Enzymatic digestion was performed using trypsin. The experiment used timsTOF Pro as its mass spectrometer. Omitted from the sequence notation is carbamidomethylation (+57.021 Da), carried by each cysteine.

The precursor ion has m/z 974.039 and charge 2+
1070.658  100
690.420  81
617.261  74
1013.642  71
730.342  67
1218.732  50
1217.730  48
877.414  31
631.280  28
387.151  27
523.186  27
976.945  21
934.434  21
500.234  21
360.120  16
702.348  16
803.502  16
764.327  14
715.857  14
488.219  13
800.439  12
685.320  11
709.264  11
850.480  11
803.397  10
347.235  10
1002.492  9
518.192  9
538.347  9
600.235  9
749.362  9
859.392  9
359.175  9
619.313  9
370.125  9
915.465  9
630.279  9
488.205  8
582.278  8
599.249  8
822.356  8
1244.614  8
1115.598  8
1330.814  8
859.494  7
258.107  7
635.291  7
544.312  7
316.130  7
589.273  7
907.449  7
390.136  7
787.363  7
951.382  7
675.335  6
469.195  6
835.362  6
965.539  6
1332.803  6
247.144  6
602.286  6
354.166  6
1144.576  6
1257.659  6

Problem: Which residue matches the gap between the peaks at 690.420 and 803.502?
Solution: A residue mass of 113.084, that of leucine or isoleucine (L/I), matches the observed gap of 113.082.

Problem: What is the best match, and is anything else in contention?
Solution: VMQEEIFGPILPFVTVK (99%)

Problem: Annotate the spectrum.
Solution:
247.144: int FV
258.107: int QE
359.175: b3
387.151: int QEE
488.219: b4
500.234: int QEEI
518.192: int MQEE
544.312: int PFVTV
599.249: b5-H2O
600.235: b5-NH3
617.261: b5
690.420: y6
702.348: a6
730.342: b6
803.502: y7
877.414: b7
934.434: b8
1013.642: y9
1070.658: y10
1144.576: b10
1217.730: y11
1218.732: y11 13C
1257.659: b11
1330.814: y12

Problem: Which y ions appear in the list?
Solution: y6, y7, y9, y10, y11 and y12.

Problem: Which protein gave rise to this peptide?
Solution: Aldehyde dehydrogenase (OKA104_LOCUS2960, A0A818IZP3, Adineta steineri), residues 341 to 357; it is shared, with other genes numbering 3.

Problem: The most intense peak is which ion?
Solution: m/z 1070.658 = y10; the last 10 residues (GPILPFVTVK), charge 1+.